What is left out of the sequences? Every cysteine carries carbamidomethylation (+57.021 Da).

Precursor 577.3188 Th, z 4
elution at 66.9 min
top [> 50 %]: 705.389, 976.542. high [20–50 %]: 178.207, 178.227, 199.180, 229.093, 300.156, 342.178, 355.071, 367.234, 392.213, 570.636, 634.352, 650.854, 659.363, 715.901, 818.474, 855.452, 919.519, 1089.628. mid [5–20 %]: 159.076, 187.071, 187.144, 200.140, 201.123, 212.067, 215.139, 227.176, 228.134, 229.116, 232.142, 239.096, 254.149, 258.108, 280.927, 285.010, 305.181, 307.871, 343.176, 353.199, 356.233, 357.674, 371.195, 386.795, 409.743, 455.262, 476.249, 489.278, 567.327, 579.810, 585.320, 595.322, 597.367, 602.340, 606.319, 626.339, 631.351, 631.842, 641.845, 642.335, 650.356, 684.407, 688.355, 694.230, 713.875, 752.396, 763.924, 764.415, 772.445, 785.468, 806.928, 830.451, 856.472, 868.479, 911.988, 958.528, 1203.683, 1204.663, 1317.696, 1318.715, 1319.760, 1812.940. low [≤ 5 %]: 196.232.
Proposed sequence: ILQELPSVSQETLK(gg)HSGIGR - 99%
Mods: a diglycine remnant of ubiquitin on K14 | Monoisotopic mass: 2305.2390 Da | Share of listed intensity explained: 16% | Bond coverage: 10 of 19 | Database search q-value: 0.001 | From protein: Protein IWS1 homolog (IWS1, Q96ST2) | Protein positions: 640-659 | Protein's organism: Homo sapiens | Measured neutral mass: 2305.246 Da | Residues the ladder does not order: Q3-E4, S7-V8, S9-Q10, E11-L13, S16-I18, G19-R20
Fragment ions: 232.14 = y2 +GR | 489.28 = y5 +SGI | 626.34 = y6 +H | 868.48 = y7 +K(gg) | 606.32 = y10++ +ETL | 713.88 = y12++ +SQ | 476.25 = y12+++ | 806.93 = y14++ +SV | 855.45 = y15++ +P | 570.64 = y15+++ | 911.99 = y16++ +L | 227.18 = b2 +IL | 597.37 = b5 +QEL | 764.42 = b7-NH3 | 199.18 = a2

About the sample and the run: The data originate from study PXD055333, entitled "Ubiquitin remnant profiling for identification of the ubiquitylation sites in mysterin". Source species: Homo sapiens. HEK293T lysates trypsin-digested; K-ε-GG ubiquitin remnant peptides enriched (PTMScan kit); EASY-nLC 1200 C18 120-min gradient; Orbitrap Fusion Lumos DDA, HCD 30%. Recorded for this sample: strain: HEK293T; material: cells; genotype: mysterin RING finger mutant (H4014N) overexpression; extract: K-ε-GG ubiquitin remnant peptide enrichment. Proteins were proteolysed with trypsin. Spectra were acquired by HCD fragmentation; the instrument was Orbitrap Fusion Lumos.